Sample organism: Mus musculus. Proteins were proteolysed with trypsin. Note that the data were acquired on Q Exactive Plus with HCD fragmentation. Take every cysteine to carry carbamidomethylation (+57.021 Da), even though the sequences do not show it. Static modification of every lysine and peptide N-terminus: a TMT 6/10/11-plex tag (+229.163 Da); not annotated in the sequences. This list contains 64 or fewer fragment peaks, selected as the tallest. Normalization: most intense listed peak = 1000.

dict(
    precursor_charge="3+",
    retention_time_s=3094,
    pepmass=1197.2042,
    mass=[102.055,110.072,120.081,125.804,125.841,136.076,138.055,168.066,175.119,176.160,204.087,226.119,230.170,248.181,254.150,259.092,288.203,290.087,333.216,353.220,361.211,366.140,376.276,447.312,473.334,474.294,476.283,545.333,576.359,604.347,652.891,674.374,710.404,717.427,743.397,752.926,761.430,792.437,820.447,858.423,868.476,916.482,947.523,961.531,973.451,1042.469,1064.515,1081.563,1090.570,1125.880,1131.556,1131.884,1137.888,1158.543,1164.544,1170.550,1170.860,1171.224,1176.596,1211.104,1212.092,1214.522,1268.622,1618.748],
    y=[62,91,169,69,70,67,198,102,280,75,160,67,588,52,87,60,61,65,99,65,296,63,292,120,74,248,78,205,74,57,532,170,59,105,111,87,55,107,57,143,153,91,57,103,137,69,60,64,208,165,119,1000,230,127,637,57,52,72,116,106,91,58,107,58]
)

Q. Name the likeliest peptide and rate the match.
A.
* MLAES(+79.97)DDS(+79.97)GDEESVSQTDKTELQSTLR - very likely

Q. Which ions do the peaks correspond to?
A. {"1164.544": "precursor-H3PO4+++", "230.170": "whole tag", "652.891": "y9++", "361.211": "b1", "175.119": "y1", "474.294": "b2", "1090.570": "y17++", "545.333": "b3", "674.374": "b4", "868.476": "y13++", "858.423": "b6-H3PO4", "973.451": "b7-H3PO4", "1176.596": "y19++", "743.397": "b5-H3PO4", "1268.622": "y21-H3PO4++", "1211.104": "y20-H3PO4++", "717.427": "y6", "961.531": "y15++", "333.216": "a1", "476.283": "y4", "1081.563": "y17-H2O++", "102.055": "imm(E)", "288.203": "y2", "259.092": "int EE", "710.404": "y10++", "604.347": "y5", "947.523": "y8"}

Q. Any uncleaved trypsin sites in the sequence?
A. The sequence shows 1: after K19.

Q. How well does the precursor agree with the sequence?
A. We calculate m/z 1197.2017, so the error is +2.1 ppm.

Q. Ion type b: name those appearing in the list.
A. b1, b2, b3 and b4.